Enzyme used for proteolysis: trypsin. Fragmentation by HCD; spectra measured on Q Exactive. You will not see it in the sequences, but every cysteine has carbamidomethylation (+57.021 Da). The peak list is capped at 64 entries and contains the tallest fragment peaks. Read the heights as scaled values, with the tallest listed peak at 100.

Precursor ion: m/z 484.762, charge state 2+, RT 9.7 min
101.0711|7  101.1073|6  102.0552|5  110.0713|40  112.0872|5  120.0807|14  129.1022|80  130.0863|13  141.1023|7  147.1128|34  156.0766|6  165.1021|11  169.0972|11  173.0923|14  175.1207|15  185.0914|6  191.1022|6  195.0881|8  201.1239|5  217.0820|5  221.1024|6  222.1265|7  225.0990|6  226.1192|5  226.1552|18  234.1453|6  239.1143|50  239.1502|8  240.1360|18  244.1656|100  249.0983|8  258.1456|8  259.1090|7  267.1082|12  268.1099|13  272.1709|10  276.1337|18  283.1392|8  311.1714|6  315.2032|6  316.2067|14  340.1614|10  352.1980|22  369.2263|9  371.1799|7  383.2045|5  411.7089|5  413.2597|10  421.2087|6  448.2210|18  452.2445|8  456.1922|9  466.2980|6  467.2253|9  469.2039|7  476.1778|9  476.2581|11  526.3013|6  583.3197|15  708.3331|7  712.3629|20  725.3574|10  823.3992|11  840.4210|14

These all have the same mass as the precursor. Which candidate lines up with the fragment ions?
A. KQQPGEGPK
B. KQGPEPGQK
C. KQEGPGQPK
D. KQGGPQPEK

Best fit: C
Matched b and y ions stand at 6 for A, 4 for B, 8 for C and 4 for D.

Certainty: confident, 99%
Marked peaks: 101.0711 (immonium Q); 101.1073 (a1); 102.0552 (immonium E); 129.1022 (y1-H2O); 130.0863 (y1-NH3); 147.1128 (y1); 226.1552 (y2-H2O); 239.1502 (b2-H2O); 240.1360 (b2-NH3); 244.1656 (y2); 283.1392 (internal-PGQ); 340.1614 (internal-GPGQ); 411.7089 (b8^2); 526.3013 (y5); 583.3197 (y6); 708.3331 (b7-NH3); 712.3629 (y7); 725.3574 (b7); 823.3992 (y8-NH3); 840.4210 (y8)